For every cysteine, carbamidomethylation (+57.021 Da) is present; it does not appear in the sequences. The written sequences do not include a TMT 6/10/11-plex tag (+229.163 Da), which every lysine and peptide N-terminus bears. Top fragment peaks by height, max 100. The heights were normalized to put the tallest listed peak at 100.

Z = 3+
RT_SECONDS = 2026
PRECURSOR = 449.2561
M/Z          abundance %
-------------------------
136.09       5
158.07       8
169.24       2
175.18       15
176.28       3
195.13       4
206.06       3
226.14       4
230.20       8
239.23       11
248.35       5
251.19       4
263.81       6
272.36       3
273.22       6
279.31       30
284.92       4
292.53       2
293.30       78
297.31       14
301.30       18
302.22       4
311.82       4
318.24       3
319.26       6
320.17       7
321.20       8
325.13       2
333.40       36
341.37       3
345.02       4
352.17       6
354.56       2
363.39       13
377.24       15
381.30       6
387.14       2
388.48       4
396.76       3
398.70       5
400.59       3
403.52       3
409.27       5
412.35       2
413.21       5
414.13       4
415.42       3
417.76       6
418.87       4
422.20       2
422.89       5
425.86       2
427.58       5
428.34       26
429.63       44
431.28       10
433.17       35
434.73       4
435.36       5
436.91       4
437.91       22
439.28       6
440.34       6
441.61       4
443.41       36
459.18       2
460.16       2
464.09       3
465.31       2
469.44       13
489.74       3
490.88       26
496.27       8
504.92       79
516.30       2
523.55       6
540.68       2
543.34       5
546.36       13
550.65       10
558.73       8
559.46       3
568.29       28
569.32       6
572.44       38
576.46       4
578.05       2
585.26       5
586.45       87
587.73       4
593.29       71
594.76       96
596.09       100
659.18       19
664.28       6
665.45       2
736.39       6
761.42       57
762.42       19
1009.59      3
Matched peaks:
175.18,y1
409.27,y3
496.27,y4
593.29,y5
297.31,y5 2+
761.42,y7
381.30,y7 2+
301.30,b1
293.30,b3 2+
377.24,b5 2+
425.86,b6 2+
469.44,b7 2+
504.92,b8 2+
586.45,b9 2+
158.07,y1-NH3
321.20,y2-NH3
443.41,parent-H2O 3+
136.09,Y immonium
762.42,y7 13C
Peptide call: AQRPAPSAYR
Match probability: 0.99
PTMs: only the fixed ones | Elemental formula: C56[13C]4H97N18[15N]O16 | Error: -0.0 ppm | Cleavages seen: 7 of 9 | Source protein: Serine/threonine-protein kinase TOR (PAPYR_2437, A0ABQ8USE4) | Residues: 1479-1488 | Order not shown by the fragments: Q2-R3, P4-A5

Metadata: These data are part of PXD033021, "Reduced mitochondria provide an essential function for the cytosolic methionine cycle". Species: Paratrimastix pyriformis. Digestion of the proteins employed trypsin. Measured on Orbitrap Fusion (CID). Fragment masses are of low resolution, good to about 0.5 m/z.